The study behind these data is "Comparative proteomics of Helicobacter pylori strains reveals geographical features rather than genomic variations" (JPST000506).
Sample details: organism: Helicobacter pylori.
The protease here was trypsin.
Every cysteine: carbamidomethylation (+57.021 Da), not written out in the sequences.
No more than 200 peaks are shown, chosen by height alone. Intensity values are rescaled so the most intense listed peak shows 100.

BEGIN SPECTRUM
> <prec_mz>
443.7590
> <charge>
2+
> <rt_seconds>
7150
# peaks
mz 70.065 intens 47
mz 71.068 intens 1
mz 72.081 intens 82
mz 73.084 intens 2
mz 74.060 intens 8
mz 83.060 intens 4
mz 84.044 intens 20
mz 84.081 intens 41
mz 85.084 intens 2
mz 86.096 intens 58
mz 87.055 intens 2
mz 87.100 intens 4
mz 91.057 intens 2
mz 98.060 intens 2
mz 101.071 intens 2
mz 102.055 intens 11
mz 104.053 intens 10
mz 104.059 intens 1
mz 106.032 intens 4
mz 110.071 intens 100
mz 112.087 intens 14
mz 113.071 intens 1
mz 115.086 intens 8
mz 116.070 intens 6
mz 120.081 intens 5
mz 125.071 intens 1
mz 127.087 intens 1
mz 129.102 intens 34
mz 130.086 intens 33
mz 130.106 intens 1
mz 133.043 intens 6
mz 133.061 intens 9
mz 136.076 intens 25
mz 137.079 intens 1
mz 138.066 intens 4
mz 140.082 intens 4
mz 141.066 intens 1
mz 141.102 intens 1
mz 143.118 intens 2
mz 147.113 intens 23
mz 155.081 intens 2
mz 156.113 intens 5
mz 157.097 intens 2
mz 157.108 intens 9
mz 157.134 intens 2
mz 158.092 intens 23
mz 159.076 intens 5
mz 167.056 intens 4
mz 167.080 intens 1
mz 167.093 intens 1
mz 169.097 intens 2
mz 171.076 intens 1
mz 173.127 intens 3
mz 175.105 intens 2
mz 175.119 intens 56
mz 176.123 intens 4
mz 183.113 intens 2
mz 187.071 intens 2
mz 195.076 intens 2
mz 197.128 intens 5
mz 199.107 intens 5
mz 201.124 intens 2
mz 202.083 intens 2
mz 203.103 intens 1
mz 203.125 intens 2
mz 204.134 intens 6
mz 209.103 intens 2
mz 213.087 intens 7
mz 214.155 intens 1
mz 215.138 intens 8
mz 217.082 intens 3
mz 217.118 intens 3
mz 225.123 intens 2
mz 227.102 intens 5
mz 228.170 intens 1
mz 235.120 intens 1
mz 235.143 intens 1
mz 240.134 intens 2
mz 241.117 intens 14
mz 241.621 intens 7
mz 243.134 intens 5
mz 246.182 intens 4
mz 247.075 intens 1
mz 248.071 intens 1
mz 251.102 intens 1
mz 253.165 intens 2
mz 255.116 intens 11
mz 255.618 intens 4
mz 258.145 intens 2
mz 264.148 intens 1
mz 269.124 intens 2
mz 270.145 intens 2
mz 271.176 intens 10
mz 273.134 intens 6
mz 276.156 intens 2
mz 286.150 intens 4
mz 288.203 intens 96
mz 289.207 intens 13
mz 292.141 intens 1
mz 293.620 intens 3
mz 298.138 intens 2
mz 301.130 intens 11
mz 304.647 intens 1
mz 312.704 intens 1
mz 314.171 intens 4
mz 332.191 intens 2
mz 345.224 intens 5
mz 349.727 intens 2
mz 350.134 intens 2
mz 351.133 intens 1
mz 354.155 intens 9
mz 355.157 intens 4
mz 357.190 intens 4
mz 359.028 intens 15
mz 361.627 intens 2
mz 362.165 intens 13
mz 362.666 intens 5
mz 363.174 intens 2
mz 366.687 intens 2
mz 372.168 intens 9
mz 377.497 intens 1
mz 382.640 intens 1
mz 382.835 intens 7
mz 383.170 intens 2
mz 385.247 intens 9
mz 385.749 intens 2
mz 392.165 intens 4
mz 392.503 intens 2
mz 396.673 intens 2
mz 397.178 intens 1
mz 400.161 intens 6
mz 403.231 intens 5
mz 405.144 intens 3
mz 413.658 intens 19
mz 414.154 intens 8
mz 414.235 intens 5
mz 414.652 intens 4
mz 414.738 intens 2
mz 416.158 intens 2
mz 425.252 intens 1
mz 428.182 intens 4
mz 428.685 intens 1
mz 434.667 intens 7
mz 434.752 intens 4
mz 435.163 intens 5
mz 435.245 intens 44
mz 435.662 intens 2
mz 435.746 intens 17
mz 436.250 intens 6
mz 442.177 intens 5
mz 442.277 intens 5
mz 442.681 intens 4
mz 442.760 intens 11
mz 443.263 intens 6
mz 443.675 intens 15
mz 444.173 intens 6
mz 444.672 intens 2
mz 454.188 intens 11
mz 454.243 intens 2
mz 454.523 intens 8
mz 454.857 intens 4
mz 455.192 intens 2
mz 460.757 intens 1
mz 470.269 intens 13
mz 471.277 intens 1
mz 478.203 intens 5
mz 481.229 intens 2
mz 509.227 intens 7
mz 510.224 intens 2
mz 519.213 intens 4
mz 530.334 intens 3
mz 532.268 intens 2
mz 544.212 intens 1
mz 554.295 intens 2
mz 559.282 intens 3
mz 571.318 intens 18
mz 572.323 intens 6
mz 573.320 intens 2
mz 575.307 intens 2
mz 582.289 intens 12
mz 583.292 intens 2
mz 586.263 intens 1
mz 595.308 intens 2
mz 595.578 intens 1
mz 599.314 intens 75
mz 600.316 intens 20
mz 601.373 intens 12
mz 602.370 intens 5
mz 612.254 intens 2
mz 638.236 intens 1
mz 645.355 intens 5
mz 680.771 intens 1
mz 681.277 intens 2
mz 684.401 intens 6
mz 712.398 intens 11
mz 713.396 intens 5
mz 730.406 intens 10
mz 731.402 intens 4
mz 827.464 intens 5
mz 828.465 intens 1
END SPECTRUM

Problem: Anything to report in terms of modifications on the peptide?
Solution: No, there is none to report.

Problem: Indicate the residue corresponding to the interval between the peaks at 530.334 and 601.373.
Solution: The distance between the peaks is 71.039, which fits the residue mass of alanine (A), 71.037.

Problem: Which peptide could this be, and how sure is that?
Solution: REALELR
How sure: very high, 99%

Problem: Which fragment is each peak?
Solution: y1 at 175.119, y2 at 288.203, y4 at 530.334, y5 at 601.373, y6 at 730.406, b2 at 286.150, b3 at 357.190, b4 at 470.269, b5 at 599.314, b6 at 712.398, y1-H2O at 157.108, y1-NH3 at 158.092, y2-NH3 at 271.176, b2-NH3 at 269.124, b5-NH3 at 582.289, a4 at 442.277, a5 at 571.318, a6 at 684.401, precursor-H2O 2+ at 434.752, precursor-NH3 2+ at 435.245, int(EAL) at 314.171, imm(E-H2O) at 84.044, imm(L/I) at 86.096, imm(E) at 102.055, imm(R-NH3) at 112.087, imm(L/I) M+1 at 87.100, y1 M+1 at 176.123, y2 M+1 at 289.207, precursor-NH3 2+ M+1 at 435.746, precursor-NH3 2+ M+2 at 436.250, b4 M+1 at 471.277, a5 M+1 at 572.323, b5-NH3 M+1 at 583.292, b5 M+1 at 600.316, b6 M+1 at 713.396